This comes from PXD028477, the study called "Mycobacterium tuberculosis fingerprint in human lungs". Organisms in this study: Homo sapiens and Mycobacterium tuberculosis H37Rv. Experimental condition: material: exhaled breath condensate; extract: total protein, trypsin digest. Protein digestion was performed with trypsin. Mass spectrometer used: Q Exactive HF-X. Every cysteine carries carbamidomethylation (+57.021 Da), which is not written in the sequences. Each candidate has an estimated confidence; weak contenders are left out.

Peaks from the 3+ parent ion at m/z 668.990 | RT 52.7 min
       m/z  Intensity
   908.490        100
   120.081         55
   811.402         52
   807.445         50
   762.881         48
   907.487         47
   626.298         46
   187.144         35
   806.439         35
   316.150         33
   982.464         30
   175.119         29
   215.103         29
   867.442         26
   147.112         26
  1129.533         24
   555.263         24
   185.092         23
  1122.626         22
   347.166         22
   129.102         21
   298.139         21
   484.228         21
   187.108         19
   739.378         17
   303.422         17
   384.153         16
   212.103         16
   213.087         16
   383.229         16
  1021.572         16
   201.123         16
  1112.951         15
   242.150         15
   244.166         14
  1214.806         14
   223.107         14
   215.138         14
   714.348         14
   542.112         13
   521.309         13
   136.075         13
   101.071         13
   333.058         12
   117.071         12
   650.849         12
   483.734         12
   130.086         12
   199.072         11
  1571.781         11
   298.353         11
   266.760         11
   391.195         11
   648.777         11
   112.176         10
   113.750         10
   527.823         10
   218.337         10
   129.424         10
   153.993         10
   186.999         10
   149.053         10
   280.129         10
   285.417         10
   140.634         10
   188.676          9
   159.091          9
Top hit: DPNGPPGAGIFDQLAAHGDR (confident, 99%)
Modifications: none
Molecular formula: C86H129N27O29
Calculated mass: 2003.9450 Da
Cleavages seen: 13 of 19
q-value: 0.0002
Protein match: Probable membrane protein (Rv1508c, P71787)
Organism: Mycobacterium tuberculosis
Residues the ladder does not order: D1-P2, N3-G4, G7-I10, G18-D19
Explained peaks: 120.081 is immonium F; 811.402 is y16(2+); 762.881 is y15(2+); 626.298 is y6; 982.464 is y9; 175.119 is y1; 867.442 is y8; 1129.533 is y10; 555.263 is y5; 185.092 is a2; 347.166 is y3; 484.228 is y4; 739.378 is y7; 384.153 is b4; 213.087 is b2; 242.150 is internal-AGI; 714.348 is y14(2+); 101.071 is immonium Q
Apparently also in the isolation window: VDTLTGEVNFLK, charge 2, m/z 668.36; its peaks: 147.112 is y1; 215.103 is b2; 316.150 is b3; 521.309 is y4; 806.439 is y7; 907.487 is y8